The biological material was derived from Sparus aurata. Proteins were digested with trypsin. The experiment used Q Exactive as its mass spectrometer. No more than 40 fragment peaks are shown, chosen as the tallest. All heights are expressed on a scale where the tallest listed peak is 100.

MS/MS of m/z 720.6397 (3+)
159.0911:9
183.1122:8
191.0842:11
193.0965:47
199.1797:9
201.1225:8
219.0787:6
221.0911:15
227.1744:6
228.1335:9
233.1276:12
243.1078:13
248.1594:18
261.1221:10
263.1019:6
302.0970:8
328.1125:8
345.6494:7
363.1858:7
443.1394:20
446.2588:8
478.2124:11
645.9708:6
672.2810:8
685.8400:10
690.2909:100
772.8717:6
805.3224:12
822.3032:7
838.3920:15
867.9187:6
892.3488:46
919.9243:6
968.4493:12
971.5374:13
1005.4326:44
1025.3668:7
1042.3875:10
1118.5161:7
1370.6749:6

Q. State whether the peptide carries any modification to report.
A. No, none.

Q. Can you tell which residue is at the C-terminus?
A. That is lysine (K).

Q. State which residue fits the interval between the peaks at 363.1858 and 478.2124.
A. Taking the difference yields 115.0266, in agreement with aspartate (D), residue mass 115.0269.

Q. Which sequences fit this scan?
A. GYFDEGMNQILSDPDDDTK [almost certain]

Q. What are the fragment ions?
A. y2 +TK = 248.1594, y3 +D = 363.1858, y4 +D = 478.2124, y6 +PD = 690.2909, y6++ = 345.6494, y7 +D = 805.3224, y8 +S = 892.3488, y9 +L = 1005.4326, y10 +I = 1118.5161, b2 +GY = 221.0911, b9 = 1042.3875, y6-H2O = 672.2810, b9-NH3 = 1025.3668, a2 = 193.0965, int. LS-H2O = 183.1122, int. IL-CO = 199.1797, int. LS = 201.1225, int. IL = 227.1744, int. NQ = 243.1078, int. FD = 263.1019, int. DEG = 302.0970, int. DPD = 328.1125, int. DPDD = 443.1394

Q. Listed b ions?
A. b2 and b9.

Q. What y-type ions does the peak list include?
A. y2, y3, y4, y6, y7, y8, y9 and y10.

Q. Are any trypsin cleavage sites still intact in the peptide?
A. The peptide contains none.